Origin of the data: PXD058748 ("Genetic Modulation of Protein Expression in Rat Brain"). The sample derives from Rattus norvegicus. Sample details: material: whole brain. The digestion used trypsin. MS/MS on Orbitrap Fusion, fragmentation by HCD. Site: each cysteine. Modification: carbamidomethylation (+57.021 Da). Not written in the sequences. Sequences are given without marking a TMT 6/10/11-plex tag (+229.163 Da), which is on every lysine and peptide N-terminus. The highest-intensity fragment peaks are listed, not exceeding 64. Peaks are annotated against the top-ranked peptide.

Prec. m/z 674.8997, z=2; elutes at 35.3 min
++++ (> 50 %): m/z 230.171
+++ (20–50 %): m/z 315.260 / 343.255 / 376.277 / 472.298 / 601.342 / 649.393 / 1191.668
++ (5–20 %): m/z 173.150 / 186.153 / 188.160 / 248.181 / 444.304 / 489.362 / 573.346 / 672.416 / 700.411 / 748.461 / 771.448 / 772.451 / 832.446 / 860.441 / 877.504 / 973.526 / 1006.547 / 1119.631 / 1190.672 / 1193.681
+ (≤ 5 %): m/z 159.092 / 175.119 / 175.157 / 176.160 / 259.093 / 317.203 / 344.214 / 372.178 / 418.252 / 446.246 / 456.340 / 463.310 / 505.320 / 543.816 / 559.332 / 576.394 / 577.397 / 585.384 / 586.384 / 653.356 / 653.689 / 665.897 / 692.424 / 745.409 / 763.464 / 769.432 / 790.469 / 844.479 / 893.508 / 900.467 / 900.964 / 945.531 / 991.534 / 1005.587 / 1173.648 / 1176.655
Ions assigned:
376.28: y1 +K
489.36: y2 +L
649.39: y3 +C
748.46: y4 +V
877.50: y5 +E
1006.55: y6 +E
343.26: b1 +L
472.30: b2 +E
601.34: b3 +E
700.41: b4 +V
860.44: b5 +C
973.53: b6 +L
315.26: a1
444.30: a2
573.35: a3
672.42: a4
832.45: a5
945.53: a6
665.90: precursor-H2O 2+
259.09: int. EE
230.17: whole tag
Rank 1: LEEVCLK [98%]
Chemical formula: C54[13C]8H107N11[15N]2O17S; Theoretical neutral mass: 1347.7838 Da; Intensity explained: 67%; Cleavages seen: 6 of 6; Protein: Calmodulin regulated spectrin-associated protein family, member 3 (Camsap3, A0A8I6AHT4); Protein positions: 279-285; Precursor neutral mass: 1347.785 Da; Order taken from the database: none